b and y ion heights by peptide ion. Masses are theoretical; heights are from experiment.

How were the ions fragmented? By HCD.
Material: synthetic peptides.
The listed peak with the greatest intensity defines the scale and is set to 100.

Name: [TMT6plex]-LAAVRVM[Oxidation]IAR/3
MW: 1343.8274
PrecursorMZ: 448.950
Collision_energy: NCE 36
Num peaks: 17
175.119 68 y1
246.156 14 y2
303.176 2 y5²⁺
343.254 15 b1
359.240 21 y3
370.753 40 b5²⁺
381.226 2 y6²⁺
414.291 39 b2
420.287 13 b6²⁺
485.328 100 b3
493.805 16 b7²⁺
501.797 4 y9²⁺
506.276 8 y4
550.347 7 b8²⁺
584.397 34 b4
585.865 6 b9²⁺
605.344 7 y5

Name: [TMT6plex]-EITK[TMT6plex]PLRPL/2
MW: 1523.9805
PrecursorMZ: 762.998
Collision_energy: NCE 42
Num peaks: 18
229.155 26 y2
359.213 100 b1
385.256 14 y3
465.805 31 b4²⁺
472.297 39 b2
476.829 5 y6²⁺
570.873 21 b6²⁺
573.345 23 b3
583.895 14 y8²⁺
595.393 42 y5
648.924 36 b7²⁺
697.450 5 b8²⁺
930.602 22 b4
952.651 12 y6
1053.698 27 y7
1140.739 10 b6
1166.782 29 y8
1296.840 13 b7

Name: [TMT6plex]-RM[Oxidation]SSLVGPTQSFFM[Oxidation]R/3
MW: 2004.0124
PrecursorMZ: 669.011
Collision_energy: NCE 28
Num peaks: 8
175.119 33 y1
410.731 33 b5²⁺
460.265 100 b6²⁺
488.776 67 b7²⁺
515.245 67 y8²⁺
543.755 33 y9²⁺
651.856 33 b10²⁺
703.323 33 y5

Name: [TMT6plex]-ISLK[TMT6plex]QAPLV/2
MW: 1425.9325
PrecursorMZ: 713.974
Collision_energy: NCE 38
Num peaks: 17
231.170 6 y2
328.223 14 y3
343.254 20 b1
399.260 3 y4
430.286 9 b2
450.818 18 b4²⁺
514.847 65 b5²⁺
543.370 7 b3
550.366 100 b6²⁺
598.892 13 b7²⁺
655.434 29 b8²⁺
884.577 4 y6
900.628 5 b4
997.661 2 y7
1028.687 8 b5
1084.693 9 y8
1099.724 7 b6

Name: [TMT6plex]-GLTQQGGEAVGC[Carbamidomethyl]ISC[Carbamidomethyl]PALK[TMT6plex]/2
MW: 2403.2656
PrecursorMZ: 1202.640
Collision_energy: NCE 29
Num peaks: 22
376.276 89 y1
400.276 18 b2
489.360 34 y2
501.323 18 b3
629.382 25 b4
657.450 100 y4
757.441 35 b5
814.462 13 b6
817.480 24 y5
904.512 39 y6
1000.526 36 b8
1017.596 19 y7
1071.563 49 b9
1170.632 88 b10
1227.653 16 b11
1234.649 82 y9
1333.717 28 y10
1387.684 22 b12
1404.754 28 y11
1500.768 14 b13
1647.840 25 y14
1747.830 25 b15

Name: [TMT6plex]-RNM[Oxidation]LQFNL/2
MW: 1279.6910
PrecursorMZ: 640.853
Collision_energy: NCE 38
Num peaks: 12
132.102 23 y1
246.145 77 y2
380.720 15 b4²⁺
386.271 31 b1
393.213 23 y3
444.750 100 b5²⁺
500.314 23 b2
518.284 38 b6²⁺
575.305 62 b7²⁺
647.350 8 b3
760.434 8 b4
888.492 23 b5

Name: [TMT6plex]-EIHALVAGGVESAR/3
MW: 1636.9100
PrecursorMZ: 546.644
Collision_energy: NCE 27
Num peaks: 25
175.119 3 y1
305.182 45 b3²⁺
333.188 3 y3
340.700 100 b4²⁺
359.213 1 b1
397.242 87 b5²⁺
423.227 2 y9²⁺
446.776 48 b6²⁺
462.231 5 y4
472.297 5 b2
482.295 21 b7²⁺
510.806 5 b8²⁺
539.316 7 b9²⁺
561.299 3 y5
588.851 2 b10²⁺
609.356 7 b3
618.321 9 y6
653.372 1 b11²⁺
675.342 42 y7
680.393 8 b4
746.379 56 y8
793.477 4 b5
845.448 25 y9
958.532 6 y10
1029.569 2 y11